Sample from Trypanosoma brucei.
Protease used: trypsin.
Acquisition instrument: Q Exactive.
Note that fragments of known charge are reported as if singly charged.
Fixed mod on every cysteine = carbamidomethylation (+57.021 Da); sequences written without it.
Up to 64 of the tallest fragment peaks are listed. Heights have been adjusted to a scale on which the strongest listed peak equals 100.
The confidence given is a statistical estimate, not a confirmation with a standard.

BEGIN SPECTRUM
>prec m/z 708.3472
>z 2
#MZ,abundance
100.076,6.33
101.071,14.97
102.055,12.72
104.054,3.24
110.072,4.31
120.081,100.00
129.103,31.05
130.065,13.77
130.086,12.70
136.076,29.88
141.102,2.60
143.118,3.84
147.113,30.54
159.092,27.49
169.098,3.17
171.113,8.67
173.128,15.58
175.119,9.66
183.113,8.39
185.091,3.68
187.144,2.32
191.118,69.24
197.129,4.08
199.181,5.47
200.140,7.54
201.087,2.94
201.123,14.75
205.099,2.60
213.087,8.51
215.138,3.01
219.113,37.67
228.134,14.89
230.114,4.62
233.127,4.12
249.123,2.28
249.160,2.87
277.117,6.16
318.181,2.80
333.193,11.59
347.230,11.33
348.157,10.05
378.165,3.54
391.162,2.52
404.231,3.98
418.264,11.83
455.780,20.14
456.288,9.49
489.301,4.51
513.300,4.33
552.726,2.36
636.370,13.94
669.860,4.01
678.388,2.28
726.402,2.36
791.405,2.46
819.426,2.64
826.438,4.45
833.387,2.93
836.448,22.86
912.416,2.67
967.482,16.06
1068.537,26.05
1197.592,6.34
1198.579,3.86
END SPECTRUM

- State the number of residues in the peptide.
  13 residues long.

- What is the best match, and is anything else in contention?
  AFETMEAFAASLK
How sure: 0.99

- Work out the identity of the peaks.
  - 102.055: imm. E
- 104.054: imm. M
- 120.081: imm. F
- 129.103: y1-H2O
- 130.086: y1-NH3
- 147.113: y1
- 173.128: internal SL-CO
- 183.113: internal SL-H2O
- 191.118: a2
- 201.087: internal EA
- 201.123: internal SL
- 219.113: b2
- 230.114: internal AAS
- 249.123: internal FE-CO
- 277.117: internal FE
- 347.230: y3
- 348.157: b3
- 378.165: internal FET
- 418.264: y4
- 489.301: y5
- 636.370: y6
- 819.426: y8-NH3
- 836.448: y8
- 967.482: y9
- 1068.537: y10
- 1197.592: y11

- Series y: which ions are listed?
  y1, y3, y4, y5, y6, y8, y9, y10 and y11.

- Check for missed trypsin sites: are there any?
  Zero missed sites.